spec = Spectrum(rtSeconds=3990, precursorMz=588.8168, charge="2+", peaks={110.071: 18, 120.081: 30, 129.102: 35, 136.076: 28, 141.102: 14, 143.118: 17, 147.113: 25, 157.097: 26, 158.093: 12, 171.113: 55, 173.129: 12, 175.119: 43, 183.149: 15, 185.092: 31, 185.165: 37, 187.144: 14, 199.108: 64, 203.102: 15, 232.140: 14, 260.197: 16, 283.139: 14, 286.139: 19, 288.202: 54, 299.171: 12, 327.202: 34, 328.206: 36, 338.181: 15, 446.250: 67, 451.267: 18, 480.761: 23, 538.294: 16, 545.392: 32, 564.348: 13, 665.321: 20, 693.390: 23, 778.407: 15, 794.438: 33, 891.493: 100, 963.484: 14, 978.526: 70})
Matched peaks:
* 175.119 = y1 +R
* 338.181 = y2 +Y
* 451.267 = y3 +L
* 564.348 = y4 +I
* 693.390 = y5 +E
* 794.438 = y6 +T
* 891.493 = y7 +P
* 446.250 = y7++
* 978.526 = y8 +S
* 538.294 = y9++ +P
* 199.108 = b2 +TP
* 286.139 = b3 +S
* 158.093 = y1-NH3
* 480.761 = y8-H2O++
* 171.113 = a2
* 157.097 = int(PS-CO)
* 185.092 = int(PS)
* 136.076 = Y immonium
Best match: TPSPTEILYR (99%)
Molecular formula: C53H85N13O17; Calculated monoisotopic mass: 1175.6186 Da; Mass error: +0.3 ppm; Intensity explained: 57%; Protein's organism: Phaffia rhodozyma; Measured neutral mass: 1175.619 Da; Order not fixed by the main ion series: none

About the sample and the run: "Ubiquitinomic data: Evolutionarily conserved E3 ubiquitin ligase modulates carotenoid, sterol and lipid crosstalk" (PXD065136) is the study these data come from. Taxonomy: Phaffia rhodozyma. Sample conditions: strain: CBS 6938; genotype: wild type; material: cells; time: 12 h culture; extract: K-ε-GG ubiquitin remnant peptide enrichment. Digestion protease: trypsin. How were the spectra acquired? On Q Exactive HF-X, using HCD.